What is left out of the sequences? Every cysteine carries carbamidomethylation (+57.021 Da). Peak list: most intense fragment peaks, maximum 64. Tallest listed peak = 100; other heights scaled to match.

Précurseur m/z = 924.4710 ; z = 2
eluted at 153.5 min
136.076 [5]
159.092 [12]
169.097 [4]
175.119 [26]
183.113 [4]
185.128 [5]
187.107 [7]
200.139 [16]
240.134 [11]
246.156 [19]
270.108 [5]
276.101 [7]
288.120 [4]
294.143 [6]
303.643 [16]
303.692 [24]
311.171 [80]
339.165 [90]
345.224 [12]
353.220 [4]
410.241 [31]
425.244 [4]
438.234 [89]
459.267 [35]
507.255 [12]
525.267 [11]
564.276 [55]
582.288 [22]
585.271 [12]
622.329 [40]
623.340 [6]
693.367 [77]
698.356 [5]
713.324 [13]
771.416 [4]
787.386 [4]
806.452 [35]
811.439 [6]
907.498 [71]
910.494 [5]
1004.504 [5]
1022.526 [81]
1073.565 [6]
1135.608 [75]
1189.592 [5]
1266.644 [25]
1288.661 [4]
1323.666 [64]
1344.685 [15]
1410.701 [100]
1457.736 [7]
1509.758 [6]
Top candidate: (-17.03)-QNIVSGMLDTIAYNVAR, 0.99
Calculated mass: 1846.9247 Da
Backbone bonds with an ion: 14 of 16
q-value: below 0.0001
Protein: Phenylalanine--tRNA ligase beta subunit (pheT, Q8CWX2)
Protein's organism: Streptococcus mutans
Observed mass: 1846.927 Da
Peaks accounted for: Y immonium 136.076, internal-VS-18 169.097, y1 175.119, internal-IA 185.128, internal-VS 187.107, y2 246.156, internal-SGM 276.101, a3 311.171, b3 339.165, y3 345.224, a4 410.241, b4 438.234, y4 459.267, b5-18 507.255, b5 525.267, b6-18 564.276, b6 582.288, y5 622.329, y6 693.367, b7 713.324, y7 806.452, y8 907.498, y9 1022.526, y10 1135.608, y11 1266.644, y12 1323.666, y13 1410.701, y14 1509.758

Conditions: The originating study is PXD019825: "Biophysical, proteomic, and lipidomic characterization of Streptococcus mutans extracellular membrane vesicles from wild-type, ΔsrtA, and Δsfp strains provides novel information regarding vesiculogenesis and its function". Sample origin: Streptococcus mutans serotype C. Experimental condition: material: cytoplasmic membrane; medium: Terleckyj defined medium; genotype: wild type. Peptides were produced with trypsin as the protease. Acquisition instrument: Q Exactive HF.